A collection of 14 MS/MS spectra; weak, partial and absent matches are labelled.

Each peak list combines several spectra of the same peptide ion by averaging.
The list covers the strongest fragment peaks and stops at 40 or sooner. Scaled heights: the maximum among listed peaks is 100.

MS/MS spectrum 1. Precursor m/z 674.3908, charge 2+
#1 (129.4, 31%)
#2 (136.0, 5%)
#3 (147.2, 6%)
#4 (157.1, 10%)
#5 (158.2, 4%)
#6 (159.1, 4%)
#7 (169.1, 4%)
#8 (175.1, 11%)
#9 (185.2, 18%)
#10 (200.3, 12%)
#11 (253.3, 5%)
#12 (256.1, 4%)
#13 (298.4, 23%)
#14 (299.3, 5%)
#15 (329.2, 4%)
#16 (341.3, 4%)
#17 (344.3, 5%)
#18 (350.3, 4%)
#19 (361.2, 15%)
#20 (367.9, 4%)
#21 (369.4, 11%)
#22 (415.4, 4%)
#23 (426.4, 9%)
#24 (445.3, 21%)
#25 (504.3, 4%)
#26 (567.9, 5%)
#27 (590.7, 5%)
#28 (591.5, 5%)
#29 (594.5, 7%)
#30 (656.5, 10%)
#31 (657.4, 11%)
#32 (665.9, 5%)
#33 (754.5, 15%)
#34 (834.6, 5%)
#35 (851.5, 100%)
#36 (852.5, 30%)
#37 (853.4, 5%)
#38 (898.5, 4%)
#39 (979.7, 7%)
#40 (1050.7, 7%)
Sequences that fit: {"ALLAKPPPDAQAR": "99%"}
Elemental formula: C60H102N18O17
Order taken from the database: A1-L2, P8-D9, A10-A12
Annotation: y_1 175.1, y_4 445.3, y_6 657.4, y_6^2+ 329.2, y_7 754.5, y_8 851.5, y_8^2+ 426.4, y_9 979.7, y_10 1050.7, b_2 185.2, b_3 298.4, b_4 369.4, b_6 594.5, y_8-17 834.6, a_4 341.3, a_2 or y_1-18 157.1, y_8 iso1 852.5

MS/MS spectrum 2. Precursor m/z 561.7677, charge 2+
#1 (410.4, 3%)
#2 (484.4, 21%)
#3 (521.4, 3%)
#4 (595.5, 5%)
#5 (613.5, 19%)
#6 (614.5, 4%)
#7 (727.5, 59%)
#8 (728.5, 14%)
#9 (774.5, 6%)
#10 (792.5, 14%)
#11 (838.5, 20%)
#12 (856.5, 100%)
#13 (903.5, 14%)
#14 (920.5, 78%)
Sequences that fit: {"AMENEM(ox)LLR": "60%"}
Annotation: y_7 920.5, y_6-17 774.5, y_7-17 903.5

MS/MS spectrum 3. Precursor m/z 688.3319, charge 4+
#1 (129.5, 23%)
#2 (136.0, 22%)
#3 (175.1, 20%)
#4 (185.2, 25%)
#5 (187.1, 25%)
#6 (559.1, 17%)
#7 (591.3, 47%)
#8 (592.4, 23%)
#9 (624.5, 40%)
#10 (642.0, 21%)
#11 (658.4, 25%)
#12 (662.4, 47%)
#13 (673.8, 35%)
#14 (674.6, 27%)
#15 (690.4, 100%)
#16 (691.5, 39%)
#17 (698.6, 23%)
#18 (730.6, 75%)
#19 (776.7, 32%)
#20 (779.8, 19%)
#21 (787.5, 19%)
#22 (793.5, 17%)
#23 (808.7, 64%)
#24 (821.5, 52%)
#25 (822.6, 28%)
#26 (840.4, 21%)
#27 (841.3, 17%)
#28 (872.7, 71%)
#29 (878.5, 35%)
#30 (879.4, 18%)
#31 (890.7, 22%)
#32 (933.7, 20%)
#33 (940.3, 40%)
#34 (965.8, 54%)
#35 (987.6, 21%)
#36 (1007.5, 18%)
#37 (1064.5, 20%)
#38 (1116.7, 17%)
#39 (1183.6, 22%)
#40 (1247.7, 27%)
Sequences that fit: {"DRDGFVMGEGAGVLVMESLEHAM(ox)KR": "99%"}
Elemental formula: C115H188N34O38S3
Order taken from the database: D1-F5, S18-L19, H21-K24
Annotation: y_1 175.1, y_5 658.4, y_6 787.5, y_8 987.6, y_9 1116.7, y_9^2+ 559.1, y_10 1247.7, y_10^2+ 624.5, y_11^2+ 673.8, y_12^2+ 730.6, y_13^2+ 779.8, y_14^2+ 808.7, y_16^2+ 872.7, y_18^2+ 965.8, b_5 591.3, b_6 690.4, b_7 821.5, b_8 878.5, b_9 1007.5, b_10 1064.5, a_6 662.4, a_7 793.5, b_5 iso1 592.4, b_6 iso1 691.5, b_7 iso1 822.6, b_8 iso1 879.4

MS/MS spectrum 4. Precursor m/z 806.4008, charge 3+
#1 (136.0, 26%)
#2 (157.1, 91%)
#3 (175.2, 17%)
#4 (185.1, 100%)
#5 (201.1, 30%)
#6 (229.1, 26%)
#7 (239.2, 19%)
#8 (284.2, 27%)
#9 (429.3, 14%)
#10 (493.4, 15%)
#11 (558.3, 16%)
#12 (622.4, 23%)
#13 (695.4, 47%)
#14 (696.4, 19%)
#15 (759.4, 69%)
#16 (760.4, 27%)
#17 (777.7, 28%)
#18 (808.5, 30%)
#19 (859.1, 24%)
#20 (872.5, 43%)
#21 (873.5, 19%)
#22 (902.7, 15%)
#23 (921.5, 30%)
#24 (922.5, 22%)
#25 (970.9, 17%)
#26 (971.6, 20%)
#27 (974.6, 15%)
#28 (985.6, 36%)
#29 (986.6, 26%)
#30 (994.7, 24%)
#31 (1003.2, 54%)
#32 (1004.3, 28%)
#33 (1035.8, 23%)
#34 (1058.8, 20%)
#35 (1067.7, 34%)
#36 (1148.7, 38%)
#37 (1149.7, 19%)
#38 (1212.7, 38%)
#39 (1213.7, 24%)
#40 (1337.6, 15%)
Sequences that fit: {"ALVEGGSSYNNINLLIHEM(ox)GNR": "99%"}
Elemental formula: C102H165N31O35S
Order taken from the database: A1-L2, G6-S7, N10-I12, N13-L14, M19-N21
Annotation: y_1 175.2, y_4 493.4, y_5 622.4, y_6 759.4, y_7 872.5, y_8 985.6, y_10 1212.7, y_13^2+ 777.7, y_14^2+ 859.1, y_15^2+ 902.7, y_17^2+ 974.6, y_18^2+ 1003.2, y_19^2+ 1067.7, b_2 185.1, b_3 284.2, y_19-18^2+ 1058.8, y_1-18 or a_2 157.1, y_6 iso1 760.4, y_7 iso1 873.5, y_8 iso1 986.6, y_10 iso1 1213.7

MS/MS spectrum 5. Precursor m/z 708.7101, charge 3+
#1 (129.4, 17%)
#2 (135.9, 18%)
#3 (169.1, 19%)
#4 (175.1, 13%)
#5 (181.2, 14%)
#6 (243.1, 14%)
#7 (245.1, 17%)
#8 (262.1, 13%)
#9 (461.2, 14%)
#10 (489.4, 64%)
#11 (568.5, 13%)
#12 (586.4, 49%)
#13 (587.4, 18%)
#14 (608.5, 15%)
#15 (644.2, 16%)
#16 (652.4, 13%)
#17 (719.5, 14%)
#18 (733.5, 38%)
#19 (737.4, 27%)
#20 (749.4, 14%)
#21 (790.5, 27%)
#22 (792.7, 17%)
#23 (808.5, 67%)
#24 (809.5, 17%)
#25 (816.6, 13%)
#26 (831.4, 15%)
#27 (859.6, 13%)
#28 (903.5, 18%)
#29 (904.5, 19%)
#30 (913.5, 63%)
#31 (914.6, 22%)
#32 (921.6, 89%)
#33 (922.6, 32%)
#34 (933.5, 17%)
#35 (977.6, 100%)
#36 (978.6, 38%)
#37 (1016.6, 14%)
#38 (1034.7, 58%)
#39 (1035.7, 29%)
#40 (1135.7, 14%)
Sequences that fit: {"EAATHNLALLLPM(ox)FPNLDK": "99%"}
Elemental formula: C96H154N24O28S
Order taken from the database: E1-L7, P12-M13, N16-L17, D18-K19
Annotation: y_2 262.1, y_4 489.4, y_5 586.4, y_6 733.5, y_8 977.6, b_7 737.4, b_8 808.5, b_9 921.6, b_9^2+ 461.2, b_10 1034.7, b_7-18 719.5, b_8-18 790.5, b_9-18 903.5, b_9-17 904.5, b_10-18 1016.6, y_5 iso1 587.4, b_8 iso1 809.5, b_9 iso1 922.6, y_8 iso1 978.6, b_10 iso1 1035.7

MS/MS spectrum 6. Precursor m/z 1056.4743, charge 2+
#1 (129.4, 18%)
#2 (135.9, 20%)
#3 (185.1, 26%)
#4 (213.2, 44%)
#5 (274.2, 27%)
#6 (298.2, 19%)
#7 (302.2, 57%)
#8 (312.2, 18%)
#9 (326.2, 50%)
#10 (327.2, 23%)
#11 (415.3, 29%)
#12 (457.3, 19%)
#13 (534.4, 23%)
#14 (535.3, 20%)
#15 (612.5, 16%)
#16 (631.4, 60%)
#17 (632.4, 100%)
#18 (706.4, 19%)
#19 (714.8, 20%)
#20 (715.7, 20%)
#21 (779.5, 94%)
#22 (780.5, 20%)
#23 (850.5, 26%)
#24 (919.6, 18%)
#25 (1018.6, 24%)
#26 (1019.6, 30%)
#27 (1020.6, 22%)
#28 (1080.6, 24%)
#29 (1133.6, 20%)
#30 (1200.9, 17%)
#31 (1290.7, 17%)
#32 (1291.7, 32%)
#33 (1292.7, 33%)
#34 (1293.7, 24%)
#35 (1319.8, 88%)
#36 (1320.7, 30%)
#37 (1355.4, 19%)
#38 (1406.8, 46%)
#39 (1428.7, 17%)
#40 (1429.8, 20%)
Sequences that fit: {"DWLQYSPAATEAPGSEMMK": "90%"}
Elemental formula: C92H138N22O31S2
Order taken from the database: D1-W2, Q4-Y5, P7-A9, P13-K19
Annotation: y_7 779.5, y_8 850.5, y_10 1080.6, y_13 1319.8, y_14 1406.8, b_2 302.2, b_3 415.3, b_5 706.4, b_10 1133.6, a_2 274.2, y_7 iso1 780.5, y_13 iso1 1320.7

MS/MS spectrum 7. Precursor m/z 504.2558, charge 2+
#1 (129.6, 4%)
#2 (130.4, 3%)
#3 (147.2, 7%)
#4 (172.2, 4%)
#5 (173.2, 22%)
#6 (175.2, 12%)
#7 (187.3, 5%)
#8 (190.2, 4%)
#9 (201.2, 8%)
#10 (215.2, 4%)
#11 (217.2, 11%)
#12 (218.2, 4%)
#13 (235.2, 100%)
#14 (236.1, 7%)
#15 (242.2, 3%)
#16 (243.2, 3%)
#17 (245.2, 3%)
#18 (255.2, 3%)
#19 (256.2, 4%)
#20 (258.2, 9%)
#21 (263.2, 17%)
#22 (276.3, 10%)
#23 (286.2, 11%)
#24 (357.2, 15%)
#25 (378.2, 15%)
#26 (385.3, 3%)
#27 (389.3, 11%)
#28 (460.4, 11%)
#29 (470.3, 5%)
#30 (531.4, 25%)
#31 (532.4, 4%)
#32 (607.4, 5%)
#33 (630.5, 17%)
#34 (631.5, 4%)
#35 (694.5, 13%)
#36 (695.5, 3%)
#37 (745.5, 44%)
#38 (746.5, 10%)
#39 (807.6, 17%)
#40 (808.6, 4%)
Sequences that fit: {"DFDVAALEK": "99%"}
Elemental formula: C45H70N10O16
Order taken from the database: D1-F2
Annotation: y_1 147.2, y_2 276.3, y_3 389.3, y_4 460.4, y_5 531.4, y_6 630.5, y_7 745.5, b_2 263.2, b_3 378.2, y_2-18 258.2, b_2-18 245.2, a_2 235.2, y_5 iso1 532.4, y_6 iso1 631.5, y_7 iso1 746.5

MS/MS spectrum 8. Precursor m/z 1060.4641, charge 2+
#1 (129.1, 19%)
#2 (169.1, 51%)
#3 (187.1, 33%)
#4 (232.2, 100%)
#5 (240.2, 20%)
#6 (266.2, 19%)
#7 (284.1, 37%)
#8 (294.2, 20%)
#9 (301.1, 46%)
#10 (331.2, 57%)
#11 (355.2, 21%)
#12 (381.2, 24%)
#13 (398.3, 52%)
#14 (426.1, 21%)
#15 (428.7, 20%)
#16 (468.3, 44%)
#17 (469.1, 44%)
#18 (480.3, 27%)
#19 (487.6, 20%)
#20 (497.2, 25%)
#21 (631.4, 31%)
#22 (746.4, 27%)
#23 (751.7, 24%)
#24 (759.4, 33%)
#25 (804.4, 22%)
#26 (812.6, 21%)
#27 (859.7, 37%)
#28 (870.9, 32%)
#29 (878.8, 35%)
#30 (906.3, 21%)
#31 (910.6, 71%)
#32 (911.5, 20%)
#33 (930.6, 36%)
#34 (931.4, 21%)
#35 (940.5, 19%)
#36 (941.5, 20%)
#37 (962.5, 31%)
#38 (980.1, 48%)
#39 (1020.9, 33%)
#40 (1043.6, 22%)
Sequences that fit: {"DANPVSGSSNNM(ox)ANNYHVGR": "99%"}
Elemental formula: C84H130N30O33S
Order taken from the database: D1-A2, S6-N11, A13-N15, G19-R20
Annotation: y_2 232.2, y_3 331.2, y_4 468.3, y_5 631.4, y_8 930.6, y_15^2+ 812.6, y_17^2+ 910.6, b_2 187.1, b_3 301.1, b_4 398.3, b_5 497.2, b_11 1043.6, b_2-18 169.1, b_3-17 284.1, b_4-17 381.2, b_5-17 480.3, y_8 iso1 931.4

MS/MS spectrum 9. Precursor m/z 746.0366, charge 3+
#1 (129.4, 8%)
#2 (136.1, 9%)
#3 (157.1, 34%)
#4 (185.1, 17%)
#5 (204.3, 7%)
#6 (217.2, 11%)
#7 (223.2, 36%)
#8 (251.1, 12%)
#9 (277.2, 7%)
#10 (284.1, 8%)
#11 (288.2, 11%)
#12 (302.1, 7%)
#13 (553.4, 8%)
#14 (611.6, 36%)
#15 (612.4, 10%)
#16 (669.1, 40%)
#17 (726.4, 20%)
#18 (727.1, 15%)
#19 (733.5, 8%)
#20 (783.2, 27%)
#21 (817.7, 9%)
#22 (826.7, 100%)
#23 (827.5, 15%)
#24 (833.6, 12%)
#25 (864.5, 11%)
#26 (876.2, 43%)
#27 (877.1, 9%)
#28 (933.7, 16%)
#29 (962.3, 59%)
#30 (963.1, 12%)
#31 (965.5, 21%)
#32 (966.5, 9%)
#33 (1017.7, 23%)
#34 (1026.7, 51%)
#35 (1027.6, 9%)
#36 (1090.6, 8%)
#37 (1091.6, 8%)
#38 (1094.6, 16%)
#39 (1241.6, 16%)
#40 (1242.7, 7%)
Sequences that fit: {"ALEGDVSLDDLNEGVRPGHSR": "99%"}
Elemental formula: C92H150N30O35
Order taken from the database: A1-L2, L11-R16, P17-R21
Annotation: y_5 553.4, y_5^2+ 277.2, y_11^2+ 611.6, y_12^2+ 669.1, y_13^2+ 726.4, y_14^2+ 783.2, y_15^2+ 826.7, y_16^2+ 876.2, y_17^2+ 933.7, y_18^2+ 962.3, y_19^2+ 1026.7, b_2 185.1, y_10-18 1090.6, y_10-17 1091.6, y_19-18^2+ 1017.7, b_16-18^2+ 833.6, a_2 or y_1-18 157.1

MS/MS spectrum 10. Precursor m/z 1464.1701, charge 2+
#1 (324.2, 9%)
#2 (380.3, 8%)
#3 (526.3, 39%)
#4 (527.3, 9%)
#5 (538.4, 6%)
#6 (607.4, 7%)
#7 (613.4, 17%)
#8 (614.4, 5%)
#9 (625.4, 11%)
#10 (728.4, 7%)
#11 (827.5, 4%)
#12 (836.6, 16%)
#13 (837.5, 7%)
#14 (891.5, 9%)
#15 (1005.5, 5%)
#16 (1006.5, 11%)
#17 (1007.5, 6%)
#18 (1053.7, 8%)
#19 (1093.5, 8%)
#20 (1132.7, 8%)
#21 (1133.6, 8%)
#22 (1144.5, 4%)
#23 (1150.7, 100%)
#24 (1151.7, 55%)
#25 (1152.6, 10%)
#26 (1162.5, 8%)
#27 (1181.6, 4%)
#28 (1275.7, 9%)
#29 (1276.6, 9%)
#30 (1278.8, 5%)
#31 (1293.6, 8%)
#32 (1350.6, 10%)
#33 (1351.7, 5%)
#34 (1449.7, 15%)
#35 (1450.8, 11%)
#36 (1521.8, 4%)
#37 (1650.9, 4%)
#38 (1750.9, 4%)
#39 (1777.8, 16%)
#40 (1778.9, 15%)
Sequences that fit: {"FAHQDEYDSSIGVAEGAPPELTSPNPAQ": "90%"}
Elemental formula: C127H187N33O47
Order taken from the database: F1-E6, S10-I11, A14-E15, G16-A17, P19-E20, L21-T22, P24-Q28
Annotation: y_5 526.3, y_6 613.4, y_8 827.5, y_10 1053.7, y_11 1150.7, y_13 1278.8, b_6 728.4, b_7 891.5, b_8 1006.5, b_9 1093.5, b_11 1293.6, b_12 1350.6, b_13 1449.7, b_17 1777.8, y_11-18 1132.7, y_11-17 1133.6, b_10-18 1162.5, b_11-18 1275.7, b_11-17 1276.6, y_5 iso1 527.3, y_6 iso1 614.4, b_8 iso1 1007.5, y_11 iso1 1151.7, b_12 iso1 1351.7, b_13 iso1 1450.8, b_17 iso1 1778.9

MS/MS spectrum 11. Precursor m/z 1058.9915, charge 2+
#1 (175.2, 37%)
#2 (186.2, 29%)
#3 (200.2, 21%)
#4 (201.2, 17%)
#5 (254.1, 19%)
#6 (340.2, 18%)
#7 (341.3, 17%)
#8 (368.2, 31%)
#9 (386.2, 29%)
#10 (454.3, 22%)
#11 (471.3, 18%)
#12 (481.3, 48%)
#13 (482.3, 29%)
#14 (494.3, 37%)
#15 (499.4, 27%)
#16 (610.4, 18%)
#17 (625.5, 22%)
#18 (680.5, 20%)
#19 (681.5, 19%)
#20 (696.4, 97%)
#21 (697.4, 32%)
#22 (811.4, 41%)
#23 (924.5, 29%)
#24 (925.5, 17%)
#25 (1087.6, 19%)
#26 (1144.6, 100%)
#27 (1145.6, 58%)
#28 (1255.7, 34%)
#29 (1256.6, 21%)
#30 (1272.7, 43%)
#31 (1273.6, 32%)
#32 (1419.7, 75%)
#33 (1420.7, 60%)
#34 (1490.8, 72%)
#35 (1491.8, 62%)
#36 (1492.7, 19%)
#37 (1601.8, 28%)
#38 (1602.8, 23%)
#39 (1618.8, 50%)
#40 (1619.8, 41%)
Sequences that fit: {"EAANIQAFQGYIDAMGFDR": "99%"}
Elemental formula: C93H137N25O30S
Order taken from the database: E1-A2, A3-N4, G16-D18
Annotation: y_1 175.2, y_4 494.3, y_5 625.5, y_6 696.4, y_7 811.4, y_8 924.5, y_9 1087.6, y_10 1144.6, y_11 1272.7, y_12 1419.7, y_13 1490.8, y_14 1618.8, b_2 201.2, b_4 386.2, b_5 499.4, y_11-17 1255.7, y_14-17 1601.8, b_3-18 254.1, b_4-18 368.2, b_5-18 481.3, b_6-17 610.4, b_7-18 680.5, a_5 471.3, y_6 iso1 697.4, y_8 iso1 925.5, y_10 iso1 1145.6, y_11-17 iso1 1256.6, y_11 iso1 1273.6, y_12 iso1 1420.7, y_13 iso1 1491.8, y_14-17 iso1 1602.8, y_14 iso1 1619.8

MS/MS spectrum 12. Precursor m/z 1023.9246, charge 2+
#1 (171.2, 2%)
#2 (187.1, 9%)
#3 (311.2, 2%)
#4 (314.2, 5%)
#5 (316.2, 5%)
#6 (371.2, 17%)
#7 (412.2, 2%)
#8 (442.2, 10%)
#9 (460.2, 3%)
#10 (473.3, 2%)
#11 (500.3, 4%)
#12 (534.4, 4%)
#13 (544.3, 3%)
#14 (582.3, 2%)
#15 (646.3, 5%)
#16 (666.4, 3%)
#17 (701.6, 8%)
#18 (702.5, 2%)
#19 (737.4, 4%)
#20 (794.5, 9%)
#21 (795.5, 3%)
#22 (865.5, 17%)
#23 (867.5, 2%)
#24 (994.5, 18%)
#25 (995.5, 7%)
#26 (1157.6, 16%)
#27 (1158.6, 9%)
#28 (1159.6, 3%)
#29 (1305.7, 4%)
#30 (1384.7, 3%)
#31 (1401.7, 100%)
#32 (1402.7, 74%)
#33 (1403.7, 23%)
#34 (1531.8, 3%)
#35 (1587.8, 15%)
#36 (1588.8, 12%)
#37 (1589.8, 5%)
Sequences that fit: {"ESDGAGEPFYEAEMEVMR": "90%"}
Elemental formula: C86H127N21O33S2
Order taken from the database: E1-A5, G6-E7, P8-F9, E13-M14, E15-R18
Annotation: y_4 534.4, y_6 794.5, y_7 865.5, y_8 994.5, y_9 1157.6, y_11 1401.7, y_11^2+ 701.6, y_13 1587.8, b_5 460.2, b_7 646.3, y_11-17 1384.7, b_3-18 314.2, b_4-18 371.2, b_5-18 442.2, b_6-17 500.3, y_6 iso1 795.5, y_8 iso1 995.5, y_9 iso1 1158.6, y_11 iso1 1402.7, y_13 iso1 1588.8

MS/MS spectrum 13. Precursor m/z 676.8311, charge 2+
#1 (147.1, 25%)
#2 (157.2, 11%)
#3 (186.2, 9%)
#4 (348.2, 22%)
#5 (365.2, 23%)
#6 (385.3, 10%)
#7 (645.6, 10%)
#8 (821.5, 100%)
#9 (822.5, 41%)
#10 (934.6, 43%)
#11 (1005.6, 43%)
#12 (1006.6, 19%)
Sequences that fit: {"EAM(ox)ALANSIASMK": "90%"}
Elemental formula: C55H97N15O20S2
Order taken from the database: E1-M3, A6-A10, S11-M12
Annotation: y_1 147.1, y_3 365.2, y_8 821.5, y_9 934.6, y_10 1005.6, b_3 348.2, y_8 iso1 822.5, y_10 iso1 1006.6

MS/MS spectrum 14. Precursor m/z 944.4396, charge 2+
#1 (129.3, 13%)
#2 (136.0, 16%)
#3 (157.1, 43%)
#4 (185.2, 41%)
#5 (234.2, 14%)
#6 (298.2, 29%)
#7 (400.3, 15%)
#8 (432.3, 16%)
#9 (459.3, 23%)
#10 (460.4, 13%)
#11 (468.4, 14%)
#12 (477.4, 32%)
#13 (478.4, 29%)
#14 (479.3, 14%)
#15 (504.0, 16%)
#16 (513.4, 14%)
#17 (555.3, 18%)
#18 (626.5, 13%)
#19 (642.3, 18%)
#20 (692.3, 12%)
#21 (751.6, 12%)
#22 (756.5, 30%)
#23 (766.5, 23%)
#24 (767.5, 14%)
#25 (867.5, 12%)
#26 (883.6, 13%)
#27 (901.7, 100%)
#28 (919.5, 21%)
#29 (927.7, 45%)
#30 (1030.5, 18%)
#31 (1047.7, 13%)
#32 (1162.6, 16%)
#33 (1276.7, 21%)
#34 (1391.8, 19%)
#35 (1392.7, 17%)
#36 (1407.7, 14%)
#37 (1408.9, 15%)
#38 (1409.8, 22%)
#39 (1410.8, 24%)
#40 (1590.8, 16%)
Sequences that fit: {"AILAQDNDQYNSSSFSK": "99%"}
Elemental formula: C80H122N22O31
Order taken from the database: A1-I2, A4-Q5, S14-F15, S16-K17
Annotation: y_2 234.2, y_4 468.4, y_5 555.3, y_6 642.3, y_7 756.5, y_8 919.5, y_9 1047.7, y_10 1162.6, y_11 1276.7, y_12 1391.8, y_14 1590.8, b_2 185.2, b_3 298.2, y_1-18 129.3, y_9-17 1030.5, y_13-18^2+ 751.6, a_2 157.1, immonium Y 136.0, y_12 iso1 1392.7

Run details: The sample was sourced from Zea mays. MS/MS fragmentation: HCD. Low-resolution MS/MS; allow 0.5 m/z on fragment masses.